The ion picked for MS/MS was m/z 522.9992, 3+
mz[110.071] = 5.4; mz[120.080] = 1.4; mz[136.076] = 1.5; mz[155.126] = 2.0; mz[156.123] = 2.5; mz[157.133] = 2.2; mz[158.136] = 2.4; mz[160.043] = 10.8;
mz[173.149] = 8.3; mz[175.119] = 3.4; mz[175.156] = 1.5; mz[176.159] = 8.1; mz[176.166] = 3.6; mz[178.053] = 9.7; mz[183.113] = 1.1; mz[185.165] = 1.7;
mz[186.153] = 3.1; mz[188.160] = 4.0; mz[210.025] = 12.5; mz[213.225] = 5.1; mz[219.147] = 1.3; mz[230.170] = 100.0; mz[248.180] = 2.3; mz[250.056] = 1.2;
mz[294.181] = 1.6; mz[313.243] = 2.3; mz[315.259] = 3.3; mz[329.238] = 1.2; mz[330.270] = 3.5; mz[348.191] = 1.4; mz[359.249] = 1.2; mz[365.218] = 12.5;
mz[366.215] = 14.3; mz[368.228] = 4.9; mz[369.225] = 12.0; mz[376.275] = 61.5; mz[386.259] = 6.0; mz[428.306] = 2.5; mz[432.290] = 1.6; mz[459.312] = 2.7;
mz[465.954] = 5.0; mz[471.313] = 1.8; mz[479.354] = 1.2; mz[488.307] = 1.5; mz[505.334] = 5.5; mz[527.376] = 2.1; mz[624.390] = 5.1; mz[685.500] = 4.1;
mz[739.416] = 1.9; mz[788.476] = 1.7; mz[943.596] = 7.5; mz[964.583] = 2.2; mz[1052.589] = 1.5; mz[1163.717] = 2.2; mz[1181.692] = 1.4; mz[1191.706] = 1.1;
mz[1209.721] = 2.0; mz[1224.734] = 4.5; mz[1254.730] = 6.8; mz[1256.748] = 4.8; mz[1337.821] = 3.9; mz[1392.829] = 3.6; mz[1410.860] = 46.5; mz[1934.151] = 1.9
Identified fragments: 376.275 y1, 624.390 y3, 739.416 y4, 1224.734 y6, 471.313 b2, 943.596 b4, 1191.706 b6, 359.249 y1-NH3, 505.334 y2-H2O, 315.259 a1, 1163.717 a6, 120.080 immonium F, 230.170 whole tag
Proposed sequence: (tmt)-IQK(tmt)DTFK(tmt), 95%
Formula: C64[13C]12H126N13[15N]3O18
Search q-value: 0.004
Protein match: Asporin (ASPN, Q9BXN1)
Location: 186-192
Taxon: Homo sapiens
Observed mass: 1565.976 Da

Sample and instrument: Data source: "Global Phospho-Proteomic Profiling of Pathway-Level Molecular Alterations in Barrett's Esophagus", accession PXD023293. Derived from Homo sapiens. Experimental condition: material: esophageal biopsy; multiplexed: Barrett's esophagus, paired adjacent normal and non-Barrett's control biopsies. The proteins were cleaved with trypsin. Acquisition instrument: Q Exactive HF-X. Where isotope peaks gave a fragment's charge, it was converted to its singly charged m/z.